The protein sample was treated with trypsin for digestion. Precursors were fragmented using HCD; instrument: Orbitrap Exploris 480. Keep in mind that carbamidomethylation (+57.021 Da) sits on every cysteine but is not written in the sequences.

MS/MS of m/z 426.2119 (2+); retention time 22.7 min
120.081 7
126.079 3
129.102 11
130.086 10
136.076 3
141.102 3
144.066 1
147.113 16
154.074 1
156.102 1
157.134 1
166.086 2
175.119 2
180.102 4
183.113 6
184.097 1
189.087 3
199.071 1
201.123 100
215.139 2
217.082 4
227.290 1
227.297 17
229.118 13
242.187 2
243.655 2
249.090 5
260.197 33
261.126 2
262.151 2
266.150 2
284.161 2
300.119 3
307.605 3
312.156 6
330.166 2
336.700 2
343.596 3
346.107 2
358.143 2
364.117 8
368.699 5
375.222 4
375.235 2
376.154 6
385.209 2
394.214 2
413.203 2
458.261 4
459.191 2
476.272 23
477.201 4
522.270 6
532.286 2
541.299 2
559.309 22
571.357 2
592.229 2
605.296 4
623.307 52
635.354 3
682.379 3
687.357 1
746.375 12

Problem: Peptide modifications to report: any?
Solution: Yes, specifically oxidation on M3.

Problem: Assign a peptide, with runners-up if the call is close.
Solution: DLM(+15.99)TDLK
Probability: 99%

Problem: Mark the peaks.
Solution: 147.11 -> y1, 260.20 -> y2, 375.22 -> y3, 476.27 -> y4, 623.31 -> y5, 312.16 -> y5++, 368.70 -> y6++, 229.12 -> b2, 376.15 -> b3, 477.20 -> b4, 592.23 -> b5, 129.10 -> y1-H2O, 130.09 -> y1-NH3, 242.19 -> y2-H2O, 458.26 -> y4-H2O, 559.31 -> y5-CH4SO, 605.30 -> y5-H2O, 336.70 -> y6-CH4SO++, 358.14 -> b3-H2O, 413.20 -> b4-CH4SO, 459.19 -> b4-H2O, 201.12 -> a2, 394.21 -> p-CH4SO++, 189.09 -> internal-TD-CO, 199.07 -> internal-TD-H2O, 217.08 -> internal-TD, 249.09 -> internal-M(+15.99)T, 261.13 -> internal-LM(+15.99), 330.17 -> internal-TDL, 346.11 -> internal-M(+15.99)TD-H2O, 364.12 -> internal-M(+15.99)TD